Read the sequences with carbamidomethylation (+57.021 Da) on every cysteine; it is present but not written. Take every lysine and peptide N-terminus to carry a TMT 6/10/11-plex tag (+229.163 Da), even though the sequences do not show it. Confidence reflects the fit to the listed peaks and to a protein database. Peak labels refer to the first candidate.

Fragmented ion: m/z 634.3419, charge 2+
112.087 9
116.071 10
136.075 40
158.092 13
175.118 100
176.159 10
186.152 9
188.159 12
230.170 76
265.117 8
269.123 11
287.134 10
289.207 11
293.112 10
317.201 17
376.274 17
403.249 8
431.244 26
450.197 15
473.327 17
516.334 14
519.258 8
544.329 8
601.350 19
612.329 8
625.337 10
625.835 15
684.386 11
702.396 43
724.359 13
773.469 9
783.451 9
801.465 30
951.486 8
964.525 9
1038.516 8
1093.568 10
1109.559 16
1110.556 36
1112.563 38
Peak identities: 175.118 = y1, 724.359 = y6, 951.486 = y8, 317.201 = b1, 431.244 = b2, 544.329 = b3, 601.350 = b4, 702.396 = b5, 801.465 = b6, 964.525 = b7, 1093.568 = b8, 158.092 = y1-NH3, 287.134 = y2-NH3, 450.197 = y3-NH3, 684.386 = b5-H2O, 783.451 = b6-H2O, 289.207 = a1, 403.249 = a2, 516.334 = a3, 773.469 = a6, 625.337 = precursor-H2O++, 625.835 = precursor-NH3++, 265.117 = internal YE-CO, 293.112 = internal YE, 112.087 = immonium R-NH3, 136.075 = immonium Y, 230.170 = intact tag
Hits:
- SNIGTVYER (prob. 99%)
Modifications: only the fixed ones | Precursor mass error: -6.2 ppm | Bonds covered: 8 of 8 | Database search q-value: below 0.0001 | Source protein: MAP kinase-activating death domain protein (Madd, Q80U28) | Location: 1465-1473 | Species: Mus musculus | Observed mass: 1266.669 Da | Stretches of unproven order: none

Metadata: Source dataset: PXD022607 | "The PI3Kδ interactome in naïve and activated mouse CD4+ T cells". The biological material was derived from Mus musculus. Digestion enzyme: trypsin. The fragmentation method was HCD, and the measurements were made on Q Exactive Plus.